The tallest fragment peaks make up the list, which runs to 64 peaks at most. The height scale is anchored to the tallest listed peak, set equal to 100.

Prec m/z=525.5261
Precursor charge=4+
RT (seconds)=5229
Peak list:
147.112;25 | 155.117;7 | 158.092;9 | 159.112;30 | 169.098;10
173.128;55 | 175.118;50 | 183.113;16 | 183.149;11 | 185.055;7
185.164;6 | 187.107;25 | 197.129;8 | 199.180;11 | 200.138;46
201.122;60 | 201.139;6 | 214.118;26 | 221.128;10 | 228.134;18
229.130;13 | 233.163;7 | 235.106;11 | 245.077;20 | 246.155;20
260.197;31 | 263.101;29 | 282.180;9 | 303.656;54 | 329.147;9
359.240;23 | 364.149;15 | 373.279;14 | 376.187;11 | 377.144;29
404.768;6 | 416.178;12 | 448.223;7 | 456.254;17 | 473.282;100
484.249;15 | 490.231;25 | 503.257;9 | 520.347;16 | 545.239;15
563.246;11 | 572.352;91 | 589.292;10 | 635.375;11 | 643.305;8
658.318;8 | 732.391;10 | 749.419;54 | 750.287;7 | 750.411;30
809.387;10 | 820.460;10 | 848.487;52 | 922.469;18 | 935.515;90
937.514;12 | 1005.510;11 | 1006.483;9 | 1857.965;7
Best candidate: NIK(cm)HSGNITFDEIVNIAR
Confidence: 0.70
Runners-up: another sequence or form [0.30]
Measured neutral mass: 2098.075 Da
Peak labels: 158.092 y1-NH3; 175.118 y1; 200.138 a2; 228.134 b2; 229.130 y2-NH3; 246.155 y2; 359.240 y3; 364.149 internal TFD; 456.254 y4-NH3; 473.282 y4; 503.257 b9-H2O++; 572.352 y5; 643.305 b11++; 809.387 b7; 922.469 b8; 1005.510 b9-H2O; 1006.483 b9-NH3

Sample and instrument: Species in the dataset: Caenorhabditis elegans and Homo sapiens. The proteins underwent trypsin digestion. Fragmentation: HCD; instrument: Q Exactive HF.